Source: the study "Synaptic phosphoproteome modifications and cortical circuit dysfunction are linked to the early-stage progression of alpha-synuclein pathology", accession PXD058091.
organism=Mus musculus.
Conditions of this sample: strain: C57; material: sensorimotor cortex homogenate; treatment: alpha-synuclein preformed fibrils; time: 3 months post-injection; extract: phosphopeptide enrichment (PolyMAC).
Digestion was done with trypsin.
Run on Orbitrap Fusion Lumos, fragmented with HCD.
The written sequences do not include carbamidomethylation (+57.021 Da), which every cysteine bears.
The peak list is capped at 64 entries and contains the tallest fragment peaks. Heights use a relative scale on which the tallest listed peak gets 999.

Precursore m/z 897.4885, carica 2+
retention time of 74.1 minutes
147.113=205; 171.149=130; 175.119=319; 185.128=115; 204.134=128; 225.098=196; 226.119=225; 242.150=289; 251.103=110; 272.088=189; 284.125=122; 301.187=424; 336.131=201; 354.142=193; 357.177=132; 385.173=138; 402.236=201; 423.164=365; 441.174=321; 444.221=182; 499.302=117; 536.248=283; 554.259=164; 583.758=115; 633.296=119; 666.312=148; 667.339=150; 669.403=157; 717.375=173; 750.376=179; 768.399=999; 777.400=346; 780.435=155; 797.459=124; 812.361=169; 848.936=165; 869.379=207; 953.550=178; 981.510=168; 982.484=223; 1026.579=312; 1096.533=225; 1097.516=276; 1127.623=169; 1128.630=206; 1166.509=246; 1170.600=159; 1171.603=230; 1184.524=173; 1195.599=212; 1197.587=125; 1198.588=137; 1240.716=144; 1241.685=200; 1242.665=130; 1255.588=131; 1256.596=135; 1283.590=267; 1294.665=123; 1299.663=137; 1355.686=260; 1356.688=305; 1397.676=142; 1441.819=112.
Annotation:
- 147.113: y(1)
- 204.134: y(2)
- 301.187: y(3)
- 336.131: b(3)-H2O
- 354.142: b(3)
- 402.236: y(4)
- 423.164: b(4)-H2O
- 441.174: b(4)
- 536.248: b(5)-H2O
- 554.259: b(5)
- 667.339: b(6)
- 717.375: y(7)
- 750.376: b(7)-H2O
- 768.399: b(7)
- 780.435: y(15)-H2O 2+
- 1026.579: y(10)
- 1127.623: y(11)
- 1128.630: y(11) 13C
- 1240.716: y(12)
Best match: ESHSILTPLVSLDTPGK (very strong)
Mods: none; Elemental formula: C79H132N20O27; Calculated monoisotopic mass: 1792.9571 Da; Share of listed intensity explained: 38%; Bond coverage: 10 of 16; Protein match: Glyoxalase domain-containing protein 4 (Glod4, Q9CPV4); Location: 221-237; Protein's organism: Mus musculus; Neutral mass: 1792.962 Da; Order taken from the database: E1-H3, P8-V10, S11-D13